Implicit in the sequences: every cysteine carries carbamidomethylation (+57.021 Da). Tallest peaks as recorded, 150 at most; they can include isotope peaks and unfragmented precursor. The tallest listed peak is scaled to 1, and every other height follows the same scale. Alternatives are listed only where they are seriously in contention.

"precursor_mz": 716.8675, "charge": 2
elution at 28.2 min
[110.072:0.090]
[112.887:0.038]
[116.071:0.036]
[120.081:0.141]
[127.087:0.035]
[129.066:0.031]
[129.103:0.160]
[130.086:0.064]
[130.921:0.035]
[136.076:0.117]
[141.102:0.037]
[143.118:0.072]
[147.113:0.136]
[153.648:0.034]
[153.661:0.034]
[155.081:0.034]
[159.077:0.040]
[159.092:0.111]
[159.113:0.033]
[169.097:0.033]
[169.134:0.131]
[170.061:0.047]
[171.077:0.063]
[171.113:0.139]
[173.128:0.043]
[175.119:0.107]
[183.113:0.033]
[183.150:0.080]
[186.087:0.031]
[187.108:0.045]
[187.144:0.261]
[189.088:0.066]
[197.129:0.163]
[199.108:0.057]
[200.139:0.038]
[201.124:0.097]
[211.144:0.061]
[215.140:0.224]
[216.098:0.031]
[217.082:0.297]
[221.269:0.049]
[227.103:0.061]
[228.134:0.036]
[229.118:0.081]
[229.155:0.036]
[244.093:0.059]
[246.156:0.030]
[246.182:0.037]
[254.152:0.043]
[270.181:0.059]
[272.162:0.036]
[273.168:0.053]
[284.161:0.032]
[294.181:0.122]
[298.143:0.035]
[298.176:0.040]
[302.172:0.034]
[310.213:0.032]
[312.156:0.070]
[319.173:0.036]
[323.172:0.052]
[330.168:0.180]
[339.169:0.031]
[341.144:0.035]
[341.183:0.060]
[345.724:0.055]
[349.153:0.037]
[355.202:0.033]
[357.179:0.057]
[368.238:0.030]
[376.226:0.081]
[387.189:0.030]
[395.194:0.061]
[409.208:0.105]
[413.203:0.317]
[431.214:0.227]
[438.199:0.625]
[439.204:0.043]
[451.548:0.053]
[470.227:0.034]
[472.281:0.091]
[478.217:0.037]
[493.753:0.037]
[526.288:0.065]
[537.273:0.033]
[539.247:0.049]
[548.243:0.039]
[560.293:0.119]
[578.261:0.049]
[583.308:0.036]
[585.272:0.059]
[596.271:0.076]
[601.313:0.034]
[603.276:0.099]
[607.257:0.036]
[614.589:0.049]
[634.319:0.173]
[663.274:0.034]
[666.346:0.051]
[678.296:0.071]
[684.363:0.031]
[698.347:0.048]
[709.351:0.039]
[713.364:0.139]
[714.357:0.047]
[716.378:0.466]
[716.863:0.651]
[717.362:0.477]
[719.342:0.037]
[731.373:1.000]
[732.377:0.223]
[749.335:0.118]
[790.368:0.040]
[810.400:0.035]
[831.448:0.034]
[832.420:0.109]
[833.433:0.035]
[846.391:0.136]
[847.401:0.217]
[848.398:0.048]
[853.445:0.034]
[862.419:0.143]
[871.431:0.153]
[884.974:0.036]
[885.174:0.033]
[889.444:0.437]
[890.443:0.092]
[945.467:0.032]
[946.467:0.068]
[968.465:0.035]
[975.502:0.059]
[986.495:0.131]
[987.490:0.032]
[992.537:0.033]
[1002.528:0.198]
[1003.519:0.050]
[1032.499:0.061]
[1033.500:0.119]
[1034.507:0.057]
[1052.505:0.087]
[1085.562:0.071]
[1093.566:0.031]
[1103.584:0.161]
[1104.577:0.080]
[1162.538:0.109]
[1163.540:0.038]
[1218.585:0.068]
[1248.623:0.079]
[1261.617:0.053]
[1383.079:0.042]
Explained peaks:
147.113: y1 +K
478.217: y4 +DTD
607.257: y5 +E
678.296: y6 +A
749.335: y7 +A
862.419: y8 +L
975.502: y9 +L
1218.585: y11 +NE
666.346: y12^2+ +L
215.140: b2 +TL
129.103: y1-H2O
130.086: y1-NH3
197.129: b2-H2O
312.156: b3-NH3
187.144: a2
716.863: precursor^2+
717.362: precursor^2+ isotope
Interpretation: TLNELLAAEDTDK (prob. 0.90)
Chemical formula: C60H101N15O25
Theoretical neutral mass: 1431.7093 Da
Precursor mass error: +7.8 ppm
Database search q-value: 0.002
Organism: Saccharomyces cerevisiae

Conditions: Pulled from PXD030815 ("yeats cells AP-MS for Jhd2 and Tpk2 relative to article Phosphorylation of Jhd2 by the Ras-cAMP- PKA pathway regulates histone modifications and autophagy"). This one is from Saccharomyces cerevisiae. Recorded for this sample: material: affinity-purified protein complexes from cell lysate; medium: YPD rich medium; time: grown to OD600 1.0; extract: anti-FLAG or IgG bead affinity purification, on-bead trypsin digest. Enzyme used for proteolysis: trypsin. Fragment spectra were generated by HCD and measured on Q Exactive HF.